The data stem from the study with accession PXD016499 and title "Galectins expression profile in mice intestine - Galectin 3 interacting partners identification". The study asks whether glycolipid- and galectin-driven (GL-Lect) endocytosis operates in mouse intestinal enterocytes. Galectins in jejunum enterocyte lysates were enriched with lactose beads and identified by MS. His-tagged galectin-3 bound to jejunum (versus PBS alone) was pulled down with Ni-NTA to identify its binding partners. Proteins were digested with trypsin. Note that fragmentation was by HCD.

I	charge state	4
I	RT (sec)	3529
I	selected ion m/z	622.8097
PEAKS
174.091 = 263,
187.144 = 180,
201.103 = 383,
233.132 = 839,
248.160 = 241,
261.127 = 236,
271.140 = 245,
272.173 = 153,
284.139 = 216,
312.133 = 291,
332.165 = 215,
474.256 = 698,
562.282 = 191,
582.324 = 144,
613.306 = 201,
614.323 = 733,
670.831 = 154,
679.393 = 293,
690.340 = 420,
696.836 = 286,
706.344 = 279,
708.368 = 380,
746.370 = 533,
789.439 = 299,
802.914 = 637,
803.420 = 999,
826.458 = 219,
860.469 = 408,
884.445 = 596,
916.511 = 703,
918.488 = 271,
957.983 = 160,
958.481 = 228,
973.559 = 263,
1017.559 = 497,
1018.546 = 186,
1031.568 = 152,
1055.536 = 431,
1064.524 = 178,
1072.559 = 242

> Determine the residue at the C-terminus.
Lysine (K)

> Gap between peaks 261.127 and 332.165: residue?
That is a gap of 71.038, so it matches alanine (A) (residue mass 71.037).

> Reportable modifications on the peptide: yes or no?
Yes, it bears oxidation on M1.

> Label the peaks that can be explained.
* 248.16 = y2
* 474.26 = y4
* 708.37 = y6
* 1064.52 = y10
* 696.84 = y13^2
* 746.37 = y14^2
* 802.91 = y15^2
* 884.45 = y16^2
* 957.98 = y17^2
* 261.13 = b2
* 332.17 = b3
* 233.13 = a2
* 803.42 = y15^2 13C
* 958.48 = y17^2 13C

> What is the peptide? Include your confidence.
1. M[Oxidation]IAGANFYIVGRDPAGMPHPETK	secure, 99%

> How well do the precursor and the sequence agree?
Theory gives m/z 622.8082; the error is then +2.3 ppm.

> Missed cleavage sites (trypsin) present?
1 altogether: after R12.